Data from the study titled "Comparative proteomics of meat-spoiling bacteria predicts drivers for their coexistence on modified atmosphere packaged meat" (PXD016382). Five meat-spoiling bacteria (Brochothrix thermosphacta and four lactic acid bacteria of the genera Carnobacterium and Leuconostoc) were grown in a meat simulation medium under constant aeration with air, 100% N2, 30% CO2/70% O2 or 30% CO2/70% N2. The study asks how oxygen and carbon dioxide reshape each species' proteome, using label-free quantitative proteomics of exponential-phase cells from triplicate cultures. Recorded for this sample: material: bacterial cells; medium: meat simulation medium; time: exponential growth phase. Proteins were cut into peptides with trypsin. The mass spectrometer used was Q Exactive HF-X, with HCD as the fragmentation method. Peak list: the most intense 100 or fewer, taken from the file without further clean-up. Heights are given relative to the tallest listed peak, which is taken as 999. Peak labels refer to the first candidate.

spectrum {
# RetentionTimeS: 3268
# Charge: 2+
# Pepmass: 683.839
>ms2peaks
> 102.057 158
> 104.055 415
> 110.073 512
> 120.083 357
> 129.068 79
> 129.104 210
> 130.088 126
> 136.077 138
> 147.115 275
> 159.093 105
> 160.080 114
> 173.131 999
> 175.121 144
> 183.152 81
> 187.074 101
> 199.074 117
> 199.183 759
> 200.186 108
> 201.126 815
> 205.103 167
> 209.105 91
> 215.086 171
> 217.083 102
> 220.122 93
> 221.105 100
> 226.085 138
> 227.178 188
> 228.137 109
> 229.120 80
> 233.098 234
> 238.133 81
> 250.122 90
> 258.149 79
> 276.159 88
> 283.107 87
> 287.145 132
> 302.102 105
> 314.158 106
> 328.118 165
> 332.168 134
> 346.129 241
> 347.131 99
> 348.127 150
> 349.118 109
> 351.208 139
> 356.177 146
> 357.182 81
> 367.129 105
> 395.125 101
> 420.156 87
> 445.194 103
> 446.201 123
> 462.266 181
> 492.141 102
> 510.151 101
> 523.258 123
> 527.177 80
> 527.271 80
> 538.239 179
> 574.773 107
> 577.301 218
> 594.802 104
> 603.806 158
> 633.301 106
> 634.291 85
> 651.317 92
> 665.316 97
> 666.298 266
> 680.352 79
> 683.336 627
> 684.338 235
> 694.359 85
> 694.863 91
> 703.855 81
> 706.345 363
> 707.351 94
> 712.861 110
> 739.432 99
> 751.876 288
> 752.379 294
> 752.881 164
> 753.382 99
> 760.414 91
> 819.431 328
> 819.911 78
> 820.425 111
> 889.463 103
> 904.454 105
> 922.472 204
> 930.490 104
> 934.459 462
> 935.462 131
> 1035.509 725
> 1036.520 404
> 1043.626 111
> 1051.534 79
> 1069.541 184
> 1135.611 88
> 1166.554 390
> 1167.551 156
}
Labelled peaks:
| m/z | ion |
|---|---|
| 175.121 | y1 +R |
| 577.301 | y5 |
| 706.345 | y6 +E |
| 819.431 | y7 +L |
| 934.459 | y8 +D |
| 1035.509 | y9 +T |
| 1166.554 | y10 +M |
| 201.126 | b2 +SL |
| 332.168 | b3 +M |
| 574.773 | y10-H2O 2+ |
| 314.158 | b3-H2O |
| 173.131 | a2 |
| 348.127 | internal-MTD |
| 102.057 | immonium E |
| 104.055 | immonium M |
| 707.351 | y6 iso1 |
| 935.462 | y8 iso1 |
| 1036.520 | y9 iso1 |
| 1167.551 | y10 iso1 |
Top hit: SLMTDLEN[Deamidated]SSLR
P(correct): 0.98
PTMs: deamidation on N8 | Elemental formula: C55H95N15O23S | Theoretical neutral mass: 1365.6446 Da | Bond coverage: 7 of 11 | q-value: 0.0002 | Observed mass: 1365.663 Da